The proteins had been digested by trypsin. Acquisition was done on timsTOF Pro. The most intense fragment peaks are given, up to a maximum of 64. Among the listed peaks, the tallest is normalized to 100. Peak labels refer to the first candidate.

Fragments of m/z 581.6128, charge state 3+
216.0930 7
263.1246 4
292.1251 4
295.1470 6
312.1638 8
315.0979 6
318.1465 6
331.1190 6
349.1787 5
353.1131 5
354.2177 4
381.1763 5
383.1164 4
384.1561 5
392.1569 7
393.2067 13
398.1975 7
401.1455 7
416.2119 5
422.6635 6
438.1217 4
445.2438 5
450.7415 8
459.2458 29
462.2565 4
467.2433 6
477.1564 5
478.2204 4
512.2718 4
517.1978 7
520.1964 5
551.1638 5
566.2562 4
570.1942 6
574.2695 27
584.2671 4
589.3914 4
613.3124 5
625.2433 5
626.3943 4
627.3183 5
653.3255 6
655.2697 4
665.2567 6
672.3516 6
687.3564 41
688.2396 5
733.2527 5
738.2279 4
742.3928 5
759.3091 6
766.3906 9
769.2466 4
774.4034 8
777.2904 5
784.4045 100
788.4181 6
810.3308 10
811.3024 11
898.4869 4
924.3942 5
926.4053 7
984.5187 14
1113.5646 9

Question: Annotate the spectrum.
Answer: 295.1470 -> y_2-NH3, 384.1561 -> b_4-H2O, 459.2458 -> y_3, 574.2695 -> y_4, 687.3564 -> y_5, 759.3091 -> b_7, 766.3906 -> y_6-H2O, 784.4045 -> y_6, 984.5187 -> y_8, 1113.5646 -> y_9

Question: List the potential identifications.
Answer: {"GENTDIESIPLDFHR": "99%"}

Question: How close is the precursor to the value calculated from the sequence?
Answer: Error -6.1 ppm vs. calculated m/z 581.6163.